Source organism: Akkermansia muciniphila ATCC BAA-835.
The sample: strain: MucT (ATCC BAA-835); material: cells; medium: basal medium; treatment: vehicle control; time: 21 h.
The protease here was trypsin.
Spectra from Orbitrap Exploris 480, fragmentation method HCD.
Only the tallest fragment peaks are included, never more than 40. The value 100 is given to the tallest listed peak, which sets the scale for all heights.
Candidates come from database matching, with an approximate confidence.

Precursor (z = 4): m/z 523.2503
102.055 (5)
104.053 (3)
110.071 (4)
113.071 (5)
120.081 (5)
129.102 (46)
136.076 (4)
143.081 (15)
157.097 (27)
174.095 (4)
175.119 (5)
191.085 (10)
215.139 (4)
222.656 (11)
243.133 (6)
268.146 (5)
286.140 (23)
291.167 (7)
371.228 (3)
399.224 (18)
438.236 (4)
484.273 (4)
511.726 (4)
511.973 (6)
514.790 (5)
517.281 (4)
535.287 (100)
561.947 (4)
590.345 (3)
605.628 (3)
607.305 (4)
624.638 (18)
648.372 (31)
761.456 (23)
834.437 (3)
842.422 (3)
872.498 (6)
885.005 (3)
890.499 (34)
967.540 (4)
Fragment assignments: y1 at 175.119, y3++ at 222.656, y13++ at 842.422, y13+++ at 561.947, y14+++ at 605.628, y15+++ at 624.638, a2 at 191.085, imm E at 102.055, imm M at 104.053, imm Y at 136.076
Best hit: SMGMNAEAYRWYADLRR
Chance of being right: 90%
Alternative assignments: n/a
Formula: C90H136N28O26S2
Share of listed intensity explained: 14%
Cleavages seen: 5 of 16
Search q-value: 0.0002
Protein: Asparagine--tRNA ligase (asnS, B2UPZ1)
Protein positions: 399-415
Order taken from the database: S1-M2, N5-D14, L15-R16
Probable co-eluting peptide: GVELIPFSGK/2 at m/z 523.80, with b2 at 157.097, b3 at 286.140, y3 at 291.167, b4 at 399.224, y4 at 438.236, y5 at 535.287, y6 at 648.372, y7 at 761.456, y8 at 890.499